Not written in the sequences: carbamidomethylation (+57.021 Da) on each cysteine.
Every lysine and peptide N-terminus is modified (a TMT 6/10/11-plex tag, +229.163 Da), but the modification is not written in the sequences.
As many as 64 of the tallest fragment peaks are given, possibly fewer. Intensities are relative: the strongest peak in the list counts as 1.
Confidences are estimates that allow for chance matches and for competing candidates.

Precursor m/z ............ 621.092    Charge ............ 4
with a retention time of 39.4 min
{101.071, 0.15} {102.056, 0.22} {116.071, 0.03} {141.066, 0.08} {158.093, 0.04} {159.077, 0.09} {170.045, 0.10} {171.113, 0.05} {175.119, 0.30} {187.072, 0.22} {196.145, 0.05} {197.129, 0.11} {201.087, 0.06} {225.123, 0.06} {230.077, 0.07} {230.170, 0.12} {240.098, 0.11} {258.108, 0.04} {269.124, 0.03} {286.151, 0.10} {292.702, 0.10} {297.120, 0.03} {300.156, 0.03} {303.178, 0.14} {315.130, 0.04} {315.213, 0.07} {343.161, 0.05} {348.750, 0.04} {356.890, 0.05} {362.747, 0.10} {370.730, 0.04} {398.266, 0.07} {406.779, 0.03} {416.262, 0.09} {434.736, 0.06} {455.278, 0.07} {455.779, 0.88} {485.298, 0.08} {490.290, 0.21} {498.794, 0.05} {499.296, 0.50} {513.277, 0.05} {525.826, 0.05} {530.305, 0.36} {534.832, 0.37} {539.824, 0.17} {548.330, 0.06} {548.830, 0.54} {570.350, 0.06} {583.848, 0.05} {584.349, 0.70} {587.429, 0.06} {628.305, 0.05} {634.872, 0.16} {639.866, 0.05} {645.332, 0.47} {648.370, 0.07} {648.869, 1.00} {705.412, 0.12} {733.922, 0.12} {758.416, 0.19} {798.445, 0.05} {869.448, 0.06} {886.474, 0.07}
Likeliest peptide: KHADSVAELGEQIDNLQR
Conf.: 99%
Mods: only the fixed ones
Formula: C100[13C]8H179N29[15N]2O35
Calculated mass: 2480.3389 Da
Share of listed intensity explained: 81%
Observed mass: 2480.339 Da
Order not shown by the fragments: none
Peak labels: imm(Q) 101.071, imm(E) 102.056, y1-NH3 158.093, int(AD-CO) 159.077, int(VA) 171.113, y1 175.119, int(AD) 187.072, int(AE) 201.087, int(DN) 230.077, whole tag 230.170, int(EQ-H2O) 240.098, int(EQ) 258.108, y2-NH3 286.151, int(GEQ-H2O) 297.120, int(VAE) 300.156, y2 303.178, int(GEQ) 315.130, int(IDN) 343.161, b2++ 362.747, b3++ 398.266, y3 416.262, y7-H2O++ 434.736, b4++ 455.779, b5-H2O++ 490.290, b5++ 499.296, y4-NH3 513.277, y4 530.305, b6-H2O++ 539.824, b6++ 548.830, b7++ 584.349, b1 587.429, y5-NH3 628.305, b8-H2O++ 639.866, y5 645.332, b8++ 648.869, b9++ 705.412, b10++ 733.922, y6 758.416, b11++ 798.445, y7-NH3 869.448, y7 886.474

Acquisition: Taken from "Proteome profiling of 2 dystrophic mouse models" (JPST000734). The sample was obtained from Mus musculus. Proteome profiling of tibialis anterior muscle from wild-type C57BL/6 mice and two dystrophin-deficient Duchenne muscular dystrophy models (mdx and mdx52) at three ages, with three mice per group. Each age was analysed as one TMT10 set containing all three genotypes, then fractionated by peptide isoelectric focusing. The sample: strain: C57BL/6 background; material: tibialis anterior muscle; health: mixed: healthy and Duchenne muscular dystrophy models; time: 16 weeks of age; multiplexed genotypes: wild type, mdx, mdx52 (3 mice each); fraction: IEF fraction 72. Digested with trypsin. Spectra were recorded on Q Exactive using HCD fragmentation.